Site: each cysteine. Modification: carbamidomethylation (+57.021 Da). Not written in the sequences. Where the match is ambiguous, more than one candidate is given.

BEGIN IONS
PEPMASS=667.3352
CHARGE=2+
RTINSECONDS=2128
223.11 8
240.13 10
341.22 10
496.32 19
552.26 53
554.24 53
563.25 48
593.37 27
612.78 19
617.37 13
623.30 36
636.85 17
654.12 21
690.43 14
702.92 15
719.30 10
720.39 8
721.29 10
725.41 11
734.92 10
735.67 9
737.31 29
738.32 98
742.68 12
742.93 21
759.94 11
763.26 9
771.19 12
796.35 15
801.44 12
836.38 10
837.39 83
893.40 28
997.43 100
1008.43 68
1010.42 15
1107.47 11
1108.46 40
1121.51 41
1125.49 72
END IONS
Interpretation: VLIDGVECSDVK
Probability: 90%
Could also be: -
Calculated monoisotopic mass: 1332.6595 Da; Matched intensity: 17%; Backbone bonds with an ion: 5 of 11; Species: Homo sapiens; Precursor neutral mass: 1332.656 Da; Order not fixed by the main ion series: V1-L2, E7-K12
Explained peaks: 737.31 (y6), 836.38 (y7), 893.40 (y8), 1008.43 (y9), 1121.51 (y10), 719.30 (y6-H2O)

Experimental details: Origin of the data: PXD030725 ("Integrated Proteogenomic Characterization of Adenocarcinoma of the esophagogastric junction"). Origin (species): Homo sapiens. Sample conditions: material: esophagogastric junction tissue. enzyme=trypsin. Acquisition was done on autoflex.